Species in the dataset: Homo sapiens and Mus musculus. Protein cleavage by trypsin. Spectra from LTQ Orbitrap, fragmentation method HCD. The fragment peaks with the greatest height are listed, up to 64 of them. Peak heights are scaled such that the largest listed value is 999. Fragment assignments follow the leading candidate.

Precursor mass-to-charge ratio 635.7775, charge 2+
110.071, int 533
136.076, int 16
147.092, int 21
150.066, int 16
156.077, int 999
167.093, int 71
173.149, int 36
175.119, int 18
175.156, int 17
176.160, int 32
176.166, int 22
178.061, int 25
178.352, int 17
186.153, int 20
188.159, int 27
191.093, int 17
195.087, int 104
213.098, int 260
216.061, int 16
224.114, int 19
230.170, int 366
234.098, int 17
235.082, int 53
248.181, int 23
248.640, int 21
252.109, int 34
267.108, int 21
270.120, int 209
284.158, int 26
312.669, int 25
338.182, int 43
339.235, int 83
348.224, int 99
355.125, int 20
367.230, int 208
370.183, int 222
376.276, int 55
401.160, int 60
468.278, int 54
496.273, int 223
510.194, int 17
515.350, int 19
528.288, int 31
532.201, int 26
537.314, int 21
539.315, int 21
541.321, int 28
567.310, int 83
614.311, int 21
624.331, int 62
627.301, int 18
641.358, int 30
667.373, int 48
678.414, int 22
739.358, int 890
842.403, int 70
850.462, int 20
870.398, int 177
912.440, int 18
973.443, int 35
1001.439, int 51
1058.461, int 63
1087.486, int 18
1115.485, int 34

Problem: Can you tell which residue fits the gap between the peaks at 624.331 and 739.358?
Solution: Gap: 115.027 | Match: aspartate (D) | Residue mass: 115.027

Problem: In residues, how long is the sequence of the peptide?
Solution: 10 residues.

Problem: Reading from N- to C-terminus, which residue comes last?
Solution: H (histidine).

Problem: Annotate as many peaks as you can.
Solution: {"y1": 156.08, "y2": 213.10, "y3": 270.12, "y4": 401.16, "y5": 532.20, "b1": 367.23, "b2": 496.27, "b3": 567.31, "b4": 624.33, "b5": 739.36, "b5++": 370.18, "b6": 870.40, "b7": 1001.44, "b8": 1058.46, "b9": 1115.49, "y2-H2O": 195.09, "y3-H2O": 252.11, "a1": 339.24, "a2": 468.28, "a3": 539.32, "a6": 842.40, "a7": 973.44, "a9": 1087.49, "H immonium": 110.07, "intact tag": 230.17}

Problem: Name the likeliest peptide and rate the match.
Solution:
1) [TMT6plex]-HEAGDMMGGH (99%)

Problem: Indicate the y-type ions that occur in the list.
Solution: y1, y2, y3, y4 and y5.

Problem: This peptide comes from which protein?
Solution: Cathepsin B (Ctsb, P10605, Mus musculus), residues 269 to 278.

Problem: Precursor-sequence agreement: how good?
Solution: The expected m/z is 635.7789, making the error -2.3 ppm.